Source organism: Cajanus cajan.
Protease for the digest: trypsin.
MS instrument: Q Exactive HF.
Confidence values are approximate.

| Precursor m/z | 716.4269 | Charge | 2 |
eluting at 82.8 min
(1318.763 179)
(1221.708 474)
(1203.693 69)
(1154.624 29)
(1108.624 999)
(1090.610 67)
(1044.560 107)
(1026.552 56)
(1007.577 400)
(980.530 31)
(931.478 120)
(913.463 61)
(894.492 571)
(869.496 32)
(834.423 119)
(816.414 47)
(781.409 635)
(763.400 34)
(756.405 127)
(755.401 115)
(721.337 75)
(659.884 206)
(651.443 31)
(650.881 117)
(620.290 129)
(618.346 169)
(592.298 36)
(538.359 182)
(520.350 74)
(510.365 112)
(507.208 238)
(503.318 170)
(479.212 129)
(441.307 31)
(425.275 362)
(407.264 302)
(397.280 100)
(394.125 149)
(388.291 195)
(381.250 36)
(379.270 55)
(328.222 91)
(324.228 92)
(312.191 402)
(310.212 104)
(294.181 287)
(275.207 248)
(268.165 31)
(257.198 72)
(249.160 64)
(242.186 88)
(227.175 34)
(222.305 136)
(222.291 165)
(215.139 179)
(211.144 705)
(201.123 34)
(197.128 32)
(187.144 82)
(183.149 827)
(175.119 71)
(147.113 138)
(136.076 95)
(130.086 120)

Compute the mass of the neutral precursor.
Neutral mass: 1430.839 Da; formula: (m/z − 1.00728) × 2.

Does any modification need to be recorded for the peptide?
No modification to report.

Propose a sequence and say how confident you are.
IPLTLIYDDIKK
Reliability: firm, 99%

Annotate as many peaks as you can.
147.11 [y1]; 275.21 [y2]; 388.29 [y3]; 503.32 [y4]; 618.35 [y5]; 781.41 [y6]; 894.49 [y7]; 1007.58 [y8]; 1108.62 [y9]; 1221.71 [y10]; 1318.76 [y11]; 659.88 [y11++]; 211.14 [b2]; 324.23 [b3]; 425.28 [b4]; 538.36 [b5]; 651.44 [b6]; 1044.56 [b9]; 130.09 [y1-NH3]; 257.20 [y2-H2O]; 763.40 [y6-H2O]; 1090.61 [y9-H2O]; 1203.69 [y10-H2O]; 650.88 [y11-H2O++]; 407.26 [b4-H2O]; 520.35 [b5-H2O]; 1026.55 [b9-H2O]; 183.15 [a2]; 397.28 [a4]; 510.37 [a5]; 187.14 [internal LT-CO]; 197.13 [internal LT-H2O]; 215.14 [internal LT]; 227.18 [internal LI]; 242.19 [internal IK]; 294.18 [internal PLT-H2O]; 310.21 [internal LTL-H2O]; 312.19 [internal PLT]; 328.22 [internal LTL]; 394.13 [internal YDD]; 441.31 [internal LTLI]; 507.21 [internal IYDD]; 136.08 [imm. Y]

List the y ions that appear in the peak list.
y1, y2, y3, y4, y5, y6, y7, y8, y9, y10 and y11.

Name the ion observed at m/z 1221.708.
For m/z 1221.708, the assignment is y10: the last 10 residues (LTLIYDDIKK), charge 1+.

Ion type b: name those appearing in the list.
b2, b3, b4, b5, b6 and b9.